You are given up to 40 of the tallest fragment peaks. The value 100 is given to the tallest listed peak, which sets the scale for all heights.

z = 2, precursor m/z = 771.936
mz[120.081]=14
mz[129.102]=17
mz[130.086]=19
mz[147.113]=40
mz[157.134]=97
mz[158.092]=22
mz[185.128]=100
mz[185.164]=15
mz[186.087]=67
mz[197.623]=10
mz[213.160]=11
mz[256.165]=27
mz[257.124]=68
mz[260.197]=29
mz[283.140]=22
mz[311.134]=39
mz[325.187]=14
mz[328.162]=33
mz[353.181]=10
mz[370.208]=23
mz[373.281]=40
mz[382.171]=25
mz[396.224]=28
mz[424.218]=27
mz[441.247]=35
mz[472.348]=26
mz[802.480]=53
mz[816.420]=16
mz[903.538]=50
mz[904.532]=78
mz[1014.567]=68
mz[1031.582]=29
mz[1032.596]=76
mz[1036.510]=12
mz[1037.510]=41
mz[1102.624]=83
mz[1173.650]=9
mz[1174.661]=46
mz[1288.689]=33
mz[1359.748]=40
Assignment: AIANAAQTGSWVLIK, probability 0.99
Modified residues: none
Molecular formula: C70H115N19O20
Theoretical neutral mass: 1541.8566 Da
Share of listed intensity explained: 67%
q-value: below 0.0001
Precursor neutral mass: 1541.857 Da
Peaks accounted for:
y1-H2O	129.102
y1-NH3	130.086
y1	147.113
a2	157.134
internal-AN-CO	158.092
b2	185.128
internal-VL-CO	185.164
internal-AN	186.087
internal-VL	213.160
b3	256.165
internal-ANA	257.124
y2	260.197
internal-ANAA	328.162
b4-NH3	353.181
b4	370.208
y3	373.281
b5-NH3	424.218
b5	441.247
y4	472.348
y7	802.480
y8	903.538
y9-NH3	1014.567
y9	1031.582
y10	1102.624
y11	1173.650

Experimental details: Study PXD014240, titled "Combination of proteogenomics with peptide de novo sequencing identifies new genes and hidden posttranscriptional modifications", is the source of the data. Organism of origin: Sordaria macrospora. The sample: strain: R19027 (wild type); genotype: wild type; genome: PRJNA391581; material: mycelium; time: 7 days; medium: BMM liquid medium; method: trypsin digestion, pH 8. Digest: trypsin.